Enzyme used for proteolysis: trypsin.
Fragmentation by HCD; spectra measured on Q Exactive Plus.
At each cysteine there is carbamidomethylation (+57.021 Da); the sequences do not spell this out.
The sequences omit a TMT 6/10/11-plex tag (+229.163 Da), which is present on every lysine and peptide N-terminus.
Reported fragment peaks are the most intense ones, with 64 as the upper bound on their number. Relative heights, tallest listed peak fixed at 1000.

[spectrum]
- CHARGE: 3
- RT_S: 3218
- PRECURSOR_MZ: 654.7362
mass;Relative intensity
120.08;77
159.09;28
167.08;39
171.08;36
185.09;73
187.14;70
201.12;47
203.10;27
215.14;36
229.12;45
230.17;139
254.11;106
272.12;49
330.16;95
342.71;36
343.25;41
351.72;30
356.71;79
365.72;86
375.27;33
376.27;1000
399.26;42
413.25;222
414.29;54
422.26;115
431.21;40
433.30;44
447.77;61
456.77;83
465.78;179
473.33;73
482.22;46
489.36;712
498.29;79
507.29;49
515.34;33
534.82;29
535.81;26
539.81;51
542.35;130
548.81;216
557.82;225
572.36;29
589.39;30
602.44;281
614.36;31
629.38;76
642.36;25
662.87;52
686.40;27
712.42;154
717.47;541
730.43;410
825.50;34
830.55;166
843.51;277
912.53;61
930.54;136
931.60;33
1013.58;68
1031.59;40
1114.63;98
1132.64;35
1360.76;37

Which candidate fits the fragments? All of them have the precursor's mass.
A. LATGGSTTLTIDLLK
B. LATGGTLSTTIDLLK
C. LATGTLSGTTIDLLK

Answer: B, LATGGTLSTTIDLLK. Matched ions (b and y): 14 for A, 17 for B and 14 for C.

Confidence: almost certain, 99%
Fragment matches: 185.09: TT-H2O internal; 187.14: TL-CO internal; 201.12: LS internal; 203.10: TT internal; 215.14: TL internal; 229.12: ID internal; 230.17: cleaved tag; 330.16: TID internal; 343.25: b1; 376.27: y1; 414.29: b2; 431.21: TTID internal; 489.36: y2; 515.34: b3; 572.36: b4; 602.44: y3; 629.38: b5; 712.42: b6-H2O; 717.47: y4; 730.43: b6; 825.50: b7-H2O; 830.55: y5; 843.51: b7; 912.53: b8-H2O; 930.54: b8; 931.60: y6; 1013.58: b9-H2O; 1031.59: b9; 1114.63: b10-H2O; 1132.64: b10; 1360.76: b12